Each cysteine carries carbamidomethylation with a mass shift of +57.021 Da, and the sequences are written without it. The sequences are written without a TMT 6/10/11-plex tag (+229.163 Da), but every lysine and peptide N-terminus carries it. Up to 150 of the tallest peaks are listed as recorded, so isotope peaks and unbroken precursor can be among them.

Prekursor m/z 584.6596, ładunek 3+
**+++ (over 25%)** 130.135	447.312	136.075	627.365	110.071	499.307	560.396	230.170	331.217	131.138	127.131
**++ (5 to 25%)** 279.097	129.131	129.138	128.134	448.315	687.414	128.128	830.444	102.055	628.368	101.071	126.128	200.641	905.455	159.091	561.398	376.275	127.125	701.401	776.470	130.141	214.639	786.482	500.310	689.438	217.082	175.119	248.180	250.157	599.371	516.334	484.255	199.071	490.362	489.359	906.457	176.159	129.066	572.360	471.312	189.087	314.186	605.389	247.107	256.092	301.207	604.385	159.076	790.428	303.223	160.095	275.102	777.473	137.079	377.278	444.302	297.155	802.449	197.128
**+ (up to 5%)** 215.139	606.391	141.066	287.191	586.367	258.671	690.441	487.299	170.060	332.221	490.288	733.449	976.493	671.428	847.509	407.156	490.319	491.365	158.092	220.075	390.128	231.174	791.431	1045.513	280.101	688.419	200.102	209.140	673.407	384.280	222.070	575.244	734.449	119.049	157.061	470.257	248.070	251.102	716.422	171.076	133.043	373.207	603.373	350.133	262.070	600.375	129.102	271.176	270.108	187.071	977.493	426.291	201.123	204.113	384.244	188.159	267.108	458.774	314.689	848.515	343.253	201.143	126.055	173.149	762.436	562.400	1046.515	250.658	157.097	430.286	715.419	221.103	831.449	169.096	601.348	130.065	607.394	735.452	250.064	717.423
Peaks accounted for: 447.312 = y(2), 560.396 = y(3), 689.438 = y(4), 776.470 = y(5), 847.509 = y(6), 331.217 = b(1), 499.307 = b(3), 627.365 = b(4), 790.428 = b(5), 905.455 = b(6), 976.493 = b(7), 430.286 = y(2)-NH3, 671.428 = y(4)-H2O, 1045.513 = b(8)-H2O, 303.223 = a(1), 471.312 = a(3), 599.371 = a(4), 762.436 = a(5), 141.066 = internal-AS-H2O, 159.076 = internal-AS, 169.096 = internal-PA, 187.071 = internal-DA, 189.087 = internal-SE-CO, 199.071 = internal-SE-H2O, 200.102 = internal-AQ, 217.082 = internal-SE, 251.102 = internal-YD-CO, 279.097 = internal-YD, 297.155 = internal-PAQ, 350.133 = internal-YDA, 407.156 = internal-QYD, 575.244 = internal-PAQYD, 101.071 = Imm-Q, 102.055 = Imm-E, 136.075 = Imm-Y, 230.170 = cleaved tag, 126.128 = tag reporter, 127.125 = tag reporter, 127.131 = tag reporter, 128.128 = tag reporter, 128.134 = tag reporter, 129.131 = tag reporter, 129.138 = tag reporter, 130.135 = tag reporter, 130.141 = tag reporter, 131.138 = tag reporter, 137.079 = Imm-Y isotope, 231.174 = cleaved tag isotope, 280.101 = internal-YD isotope, 332.221 = b(1) isotope, 448.315 = y(2) isotope, 500.310 = b(3) isotope, 561.398 = y(3) isotope, 562.400 = y(3) 2nd isotope, 600.375 = a(4) isotope, 628.368 = b(4) isotope, 690.441 = y(4) isotope, 777.473 = y(5) isotope, 791.431 = b(5) isotope, 848.515 = y(6) isotope, 906.457 = b(6) isotope, 977.493 = b(7) isotope, 1046.515 = b(8)-H2O isotope
Best candidate: TPAQYDASELKA
Estimated confidence: 0.99
Chemical formula: C72[13C]8H128N16[15N]2O25; Monoisotopic mass: 1750.9507 Da; Precursor mass error: +3.6 ppm; Bond coverage: 9 of 11; Organism: Mus musculus

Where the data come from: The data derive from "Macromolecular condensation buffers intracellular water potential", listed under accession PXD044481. The sample under study is from Mus musculus. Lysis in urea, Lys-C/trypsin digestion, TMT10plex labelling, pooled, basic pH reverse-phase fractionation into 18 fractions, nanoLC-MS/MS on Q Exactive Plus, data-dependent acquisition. Sample details: material: primary lung fibroblasts; tmt channels: control, hypoosmotic, hyperosmotic, low temperature, high temperature (duplicates) mixed in one run. Proteolysis: trypsin. Fragmentation method: HCD.